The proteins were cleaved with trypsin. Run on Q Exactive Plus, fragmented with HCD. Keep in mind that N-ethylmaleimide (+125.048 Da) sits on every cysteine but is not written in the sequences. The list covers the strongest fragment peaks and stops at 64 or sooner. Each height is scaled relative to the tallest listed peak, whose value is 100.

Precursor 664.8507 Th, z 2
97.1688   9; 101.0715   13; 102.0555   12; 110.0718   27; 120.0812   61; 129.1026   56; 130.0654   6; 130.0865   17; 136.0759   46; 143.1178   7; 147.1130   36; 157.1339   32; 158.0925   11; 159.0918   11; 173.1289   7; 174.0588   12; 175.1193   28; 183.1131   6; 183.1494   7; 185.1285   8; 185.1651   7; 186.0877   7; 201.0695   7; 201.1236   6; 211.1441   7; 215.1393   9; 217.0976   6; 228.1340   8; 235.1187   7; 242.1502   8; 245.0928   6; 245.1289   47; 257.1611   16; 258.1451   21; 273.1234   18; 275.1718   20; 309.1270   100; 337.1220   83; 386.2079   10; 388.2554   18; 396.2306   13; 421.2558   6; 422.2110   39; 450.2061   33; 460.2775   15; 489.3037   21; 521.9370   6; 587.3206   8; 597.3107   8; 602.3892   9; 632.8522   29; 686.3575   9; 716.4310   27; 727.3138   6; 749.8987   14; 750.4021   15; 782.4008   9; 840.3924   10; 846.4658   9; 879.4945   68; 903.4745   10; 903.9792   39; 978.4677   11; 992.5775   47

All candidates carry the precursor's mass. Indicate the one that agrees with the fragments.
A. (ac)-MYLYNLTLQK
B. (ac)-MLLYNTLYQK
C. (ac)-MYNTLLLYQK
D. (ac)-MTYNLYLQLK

A, namely (ac)-MYLYNLTLQK. Matched fragment ions of the b and y series: 13 for A, 3 for B, 5 for C and 3 for D.

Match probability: 0.99
Marked peaks:
101.0715  Imm-Q
129.1026  y1-H2O
130.0865  y1-NH3
136.0759  Imm-Y
147.1130  y1
174.0588  b1
215.1393  internal-LT
228.1340  internal-NL
242.1502  internal-LQ
257.1611  y2-H2O
258.1451  y2-NH3
275.1718  y2
309.1270  a2
337.1220  b2
388.2554  y3
422.2110  a3
450.2061  b3
489.3037  y4
602.3892  y5
716.4310  y6
727.3138  b5
840.3924  b6
879.4945  y7
992.5775  y8